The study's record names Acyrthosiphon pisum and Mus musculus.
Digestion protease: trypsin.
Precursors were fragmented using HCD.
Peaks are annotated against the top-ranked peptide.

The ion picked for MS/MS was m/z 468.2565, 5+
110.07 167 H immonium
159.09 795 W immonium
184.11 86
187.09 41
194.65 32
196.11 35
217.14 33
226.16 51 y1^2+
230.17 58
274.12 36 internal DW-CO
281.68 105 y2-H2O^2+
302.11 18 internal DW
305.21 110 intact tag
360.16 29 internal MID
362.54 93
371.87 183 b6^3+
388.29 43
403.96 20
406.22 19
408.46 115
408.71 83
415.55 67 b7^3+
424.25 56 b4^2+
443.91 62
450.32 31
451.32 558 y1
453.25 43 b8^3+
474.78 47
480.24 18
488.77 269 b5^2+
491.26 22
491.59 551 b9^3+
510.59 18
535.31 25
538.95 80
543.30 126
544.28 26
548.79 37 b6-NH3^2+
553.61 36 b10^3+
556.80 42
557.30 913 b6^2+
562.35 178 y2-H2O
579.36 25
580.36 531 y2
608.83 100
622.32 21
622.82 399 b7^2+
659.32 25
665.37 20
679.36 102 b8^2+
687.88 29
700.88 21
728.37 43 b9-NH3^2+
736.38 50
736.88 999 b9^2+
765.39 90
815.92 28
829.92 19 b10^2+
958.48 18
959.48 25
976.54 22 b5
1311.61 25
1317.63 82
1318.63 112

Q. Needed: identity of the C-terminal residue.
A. Lysine [K].

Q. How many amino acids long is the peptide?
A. A total of 13 residues.

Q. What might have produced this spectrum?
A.
  RK[TMTpro]EEEHMIDWVEK[TMTpro]	confident

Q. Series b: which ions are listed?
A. b4, b5, b6, b7, b8, b9 and b10.

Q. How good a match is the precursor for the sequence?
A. theoretical_mz=468.2562; error=+0.7 ppm.

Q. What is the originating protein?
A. ATP synthase peripheral stalk subunit b, mitochondrial (Atp5pb, Q9CQQ7, Mus musculus), residues 209 to 221.